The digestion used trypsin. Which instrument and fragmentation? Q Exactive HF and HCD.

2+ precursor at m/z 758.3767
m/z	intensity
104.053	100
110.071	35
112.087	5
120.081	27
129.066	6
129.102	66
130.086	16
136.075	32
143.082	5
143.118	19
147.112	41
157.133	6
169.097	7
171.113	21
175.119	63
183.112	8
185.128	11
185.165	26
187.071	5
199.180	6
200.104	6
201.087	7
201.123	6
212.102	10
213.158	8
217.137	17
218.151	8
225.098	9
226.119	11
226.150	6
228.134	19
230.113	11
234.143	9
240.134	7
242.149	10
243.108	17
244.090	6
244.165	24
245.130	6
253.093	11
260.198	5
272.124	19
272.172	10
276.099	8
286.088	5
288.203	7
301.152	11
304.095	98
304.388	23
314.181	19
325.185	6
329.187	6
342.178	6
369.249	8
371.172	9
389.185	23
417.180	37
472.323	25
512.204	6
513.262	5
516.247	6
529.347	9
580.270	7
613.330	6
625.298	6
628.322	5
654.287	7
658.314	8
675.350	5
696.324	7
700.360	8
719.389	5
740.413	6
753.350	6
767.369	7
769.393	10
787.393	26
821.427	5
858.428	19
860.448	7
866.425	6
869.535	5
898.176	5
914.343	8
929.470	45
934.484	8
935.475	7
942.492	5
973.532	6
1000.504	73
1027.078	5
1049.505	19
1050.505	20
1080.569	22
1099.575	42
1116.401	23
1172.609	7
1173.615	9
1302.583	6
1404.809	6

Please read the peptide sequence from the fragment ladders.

The 2+ precursor at m/z 758.3767 corresponds to a neutral mass of 1514.739 Da.

y ladder (C-terminus first), start = water + proton (19.018):
y1 147.112: +128.094 = K
y2 234.143: +87.031 = S
y(n) 613.330: +379.187 = an unresolved gap
y(n) 700.360: +87.030 = S
y(n) 787.393: +87.033 = S
y(n) 858.428: +71.035 = A
y(n) 929.470: +71.042 = A
y(n) 1000.504: +71.034 = A
y(n) 1099.575: +99.071 = V
Gap from the last y ion to MH+: 416.17 = an unresolved gap

b ladder as read from the N-terminus, with a proton (1.007) as the base:
b(n) 304.095: +303.088 = an unresolved gap
b(n) 417.180: +113.085 = L/I
b(n) 516.247: +99.067 = V

Partial sequence: <gap 303.088>LVAAASS<gap 379.187>SK. Each L may be isoleucine.

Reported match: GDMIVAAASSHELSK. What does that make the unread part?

GDM weighs 303.089, for the gap of 303.088.
HEL weighs 379.186, for the gap of 379.187.
The whole peptide comes to 1514.740 Da, against 1514.739 measured.

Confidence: high, 99%
Interpreted peaks:
m/z 147.112: y1
m/z 234.143: y2
m/z 613.330: y5
m/z 700.360: y6
m/z 787.393: y7
m/z 858.428: y8
m/z 929.470: y9
m/z 1000.504: y10
m/z 1099.575: y11
m/z 304.095: b3
m/z 417.180: b4
m/z 516.247: b5
m/z 129.102: y1-H2O
m/z 130.086: y1-NH3
m/z 286.088: b3-H2O
m/z 276.099: a3
m/z 389.185: a4
m/z 212.102: AAS-H2O internal
m/z 230.113: AAS internal
m/z 242.149: VAA internal
m/z 301.152: AAAS internal
m/z 104.053: imm. M
m/z 110.071: imm. H